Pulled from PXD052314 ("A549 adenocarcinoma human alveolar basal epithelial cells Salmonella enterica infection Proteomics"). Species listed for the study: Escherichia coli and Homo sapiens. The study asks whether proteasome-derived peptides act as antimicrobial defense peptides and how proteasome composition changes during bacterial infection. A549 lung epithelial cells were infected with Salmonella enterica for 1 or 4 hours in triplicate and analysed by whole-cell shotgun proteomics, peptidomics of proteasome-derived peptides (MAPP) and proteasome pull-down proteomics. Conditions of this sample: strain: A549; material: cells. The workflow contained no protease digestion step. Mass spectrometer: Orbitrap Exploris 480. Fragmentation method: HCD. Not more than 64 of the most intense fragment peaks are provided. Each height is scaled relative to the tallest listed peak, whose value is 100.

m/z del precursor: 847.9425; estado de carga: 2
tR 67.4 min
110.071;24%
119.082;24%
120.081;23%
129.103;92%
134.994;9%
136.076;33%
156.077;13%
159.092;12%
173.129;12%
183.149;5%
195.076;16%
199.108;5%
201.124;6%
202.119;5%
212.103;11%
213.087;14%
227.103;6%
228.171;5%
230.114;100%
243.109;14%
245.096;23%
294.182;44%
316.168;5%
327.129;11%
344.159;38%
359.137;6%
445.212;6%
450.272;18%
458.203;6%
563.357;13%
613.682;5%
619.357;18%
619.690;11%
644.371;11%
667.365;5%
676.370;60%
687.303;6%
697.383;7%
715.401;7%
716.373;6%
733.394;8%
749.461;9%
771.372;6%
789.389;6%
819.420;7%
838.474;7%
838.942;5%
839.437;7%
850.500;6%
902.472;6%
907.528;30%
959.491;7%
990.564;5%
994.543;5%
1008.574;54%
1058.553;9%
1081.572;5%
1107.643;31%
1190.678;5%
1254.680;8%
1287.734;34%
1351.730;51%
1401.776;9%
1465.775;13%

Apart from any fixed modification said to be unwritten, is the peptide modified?
Yes, oxidation on M5.

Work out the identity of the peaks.
294.182 is y2 +KF; 450.272 is y4 +GV; 563.357 is y5 +L; 749.461 is y7 +SV; 850.500 is y8 +T; 907.528 is y9 +G; 1008.574 is y10 +T; 1107.643 is y11 +V; 1254.680 is y12 +M[Oxidation]; 1351.730 is y13 +P; 676.370 is y13^2+; 1465.775 is y14 +N; 733.394 is y14^2+; 230.114 is b2 +TQ; 344.159 is b3 +N; 990.564 is y10-H2O; 1190.678 is y12-CH4SO; 1287.734 is y13-CH4SO; 644.371 is y13-CH4SO^2+; 667.365 is y13-H2O^2+; 1401.776 is y14-CH4SO; 212.103 is b2-H2O; 213.087 is b2-NH3; 327.129 is b3-NH3; 202.119 is a2; 838.942 is prec-H2O^2+; 839.437 is prec-NH3^2+; 173.129 is internal-VT-CO; 201.124 is internal-VT; 228.171 is internal-VK; 243.109 is internal-QN; 245.096 is internal-PM[Oxidation]; 359.137 is internal-NPM[Oxidation]; 445.212 is internal-PM[Oxidation]VT; 120.081 is imm F

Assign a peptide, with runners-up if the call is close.
TQNPM[Oxidation]VTGTSVLGVKF 99%

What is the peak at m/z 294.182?
The peak at m/z 294.182 is assigned to y2, which represents the last 2 residues (KF), charge 1+.

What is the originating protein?
Proteasome subunit beta type-4 (PSMB4, P28070, Homo sapiens), residues 46 to 61.

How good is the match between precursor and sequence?
The mass error is -0.3 ppm, as the calculated m/z is 847.9427.

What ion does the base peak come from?
The peak at m/z 230.114 is b2: the first 2 residues (TQ), charge 1+.